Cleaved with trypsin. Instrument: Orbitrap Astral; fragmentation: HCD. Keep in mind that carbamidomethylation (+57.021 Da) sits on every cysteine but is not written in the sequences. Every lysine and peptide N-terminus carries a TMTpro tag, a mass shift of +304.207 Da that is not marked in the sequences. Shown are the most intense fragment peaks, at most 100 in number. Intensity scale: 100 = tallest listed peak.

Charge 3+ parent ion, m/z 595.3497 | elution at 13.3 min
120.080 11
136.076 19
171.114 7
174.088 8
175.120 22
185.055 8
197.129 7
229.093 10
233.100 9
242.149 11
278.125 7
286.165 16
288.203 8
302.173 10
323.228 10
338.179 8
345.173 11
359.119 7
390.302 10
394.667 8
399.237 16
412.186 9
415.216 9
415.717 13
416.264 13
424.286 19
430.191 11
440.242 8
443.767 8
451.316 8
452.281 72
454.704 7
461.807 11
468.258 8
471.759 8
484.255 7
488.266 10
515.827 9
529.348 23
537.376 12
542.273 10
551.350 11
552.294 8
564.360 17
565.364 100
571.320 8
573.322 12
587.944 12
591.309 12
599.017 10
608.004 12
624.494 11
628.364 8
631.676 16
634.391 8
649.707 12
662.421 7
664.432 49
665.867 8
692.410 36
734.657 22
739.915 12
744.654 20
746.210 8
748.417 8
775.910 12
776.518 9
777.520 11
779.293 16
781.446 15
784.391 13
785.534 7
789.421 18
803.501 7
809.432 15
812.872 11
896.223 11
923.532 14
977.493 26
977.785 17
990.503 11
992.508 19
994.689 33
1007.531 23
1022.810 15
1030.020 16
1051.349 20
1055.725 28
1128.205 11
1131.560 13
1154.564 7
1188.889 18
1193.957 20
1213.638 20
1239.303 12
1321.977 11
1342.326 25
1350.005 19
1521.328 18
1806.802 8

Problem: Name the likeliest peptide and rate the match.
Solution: FIVLSNNYLQIR
Est. probability: 99%

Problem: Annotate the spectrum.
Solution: Imm-F = 120.080; Imm-Y = 136.076; y1 = 175.120; y2 = 288.203; y3-NH3 = 399.237; y3 = 416.264; a1 = 424.286; b1 = 452.281; y4 = 529.348; a2 = 537.376; y9-NH3 2+ = 552.294; b2 = 565.364; b3 = 664.432; y5 = 692.410; b4 = 777.520; y6-NH3 = 789.421; y8-NH3 = 990.503; y8 = 1007.531

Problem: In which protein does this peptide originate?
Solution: Neural cell adhesion molecule 1 (NCAM1, P13591), residues 166 to 177.

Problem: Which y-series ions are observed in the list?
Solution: y1, y2, y3, y4, y5 and y8.

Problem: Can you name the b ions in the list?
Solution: b1, b2, b3 and b4.

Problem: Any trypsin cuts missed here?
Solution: Missed cleavages: none.